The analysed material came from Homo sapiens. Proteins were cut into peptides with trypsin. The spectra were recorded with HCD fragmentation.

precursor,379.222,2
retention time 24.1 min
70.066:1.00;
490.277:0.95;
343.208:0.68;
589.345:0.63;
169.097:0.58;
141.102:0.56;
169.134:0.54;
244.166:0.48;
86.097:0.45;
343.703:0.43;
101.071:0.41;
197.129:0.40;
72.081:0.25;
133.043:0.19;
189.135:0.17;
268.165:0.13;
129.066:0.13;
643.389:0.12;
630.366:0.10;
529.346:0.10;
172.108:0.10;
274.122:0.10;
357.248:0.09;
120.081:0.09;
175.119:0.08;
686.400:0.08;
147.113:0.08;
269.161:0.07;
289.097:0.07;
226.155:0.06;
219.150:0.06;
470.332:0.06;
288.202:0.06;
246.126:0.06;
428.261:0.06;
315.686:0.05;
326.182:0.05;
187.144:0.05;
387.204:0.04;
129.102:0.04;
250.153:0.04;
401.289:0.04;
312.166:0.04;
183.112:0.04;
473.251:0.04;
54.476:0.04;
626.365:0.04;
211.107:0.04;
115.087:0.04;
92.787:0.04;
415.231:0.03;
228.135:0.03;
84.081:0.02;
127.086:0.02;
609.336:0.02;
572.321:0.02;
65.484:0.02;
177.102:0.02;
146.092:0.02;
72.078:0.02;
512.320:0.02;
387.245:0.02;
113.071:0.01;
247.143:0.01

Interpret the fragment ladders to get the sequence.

With m/z 379.222 and charge 2+, the precursor has a neutral mass of 756.429 Da.

For the y series, read from the C-terminus and start from water plus a proton (19.018):
y? 189.135: +170.117 = a gap consistent with A + V, or G + L/I
y? 343.208: +154.073 = a gap consistent with G + P
y? 490.277: +147.069 = F
y? 589.345: +99.068 = V
y? 686.400: +97.055 = P
From the end of the y ladder to the whole peptide (MH+): 71.04 = A

Start at 1.007 (a proton) and follow the b series from the N-terminus:
b2 169.097: +168.090 = a gap consistent with A + P
b3 268.165: +99.068 = V
b4 415.231: +147.066 = F
From the final b ion to the whole peptide (MH+ minus water): 324.20 = residues left unassigned

Combined: APVF[154.073][170.117]. These steps give only the mass of each gap.

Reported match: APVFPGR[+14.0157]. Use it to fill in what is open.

Gap 154.073 -> PG (154.074)
Gap 170.117 -> R[+14.0157] (170.117)
Calculated mass 756.428 Da; observed 756.429 Da.

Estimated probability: 0.98
Assigned peaks:
y1	189.14
y3	343.21
y4	490.28
y5	589.35
y6	686.40
y6²⁺	343.70
b2	169.10
b3	268.17
b4	415.23
y1-NH3	172.11
y3-NH3	326.18
y4-NH3	473.25
y5-NH3	572.32
b3-H2O	250.15
a2	141.10
internal-PV-CO	169.13
internal-PV	197.13
internal-VF-CO	219.15
internal-VF	247.14
immonium P	70.07
immonium V	72.08
immonium F	120.08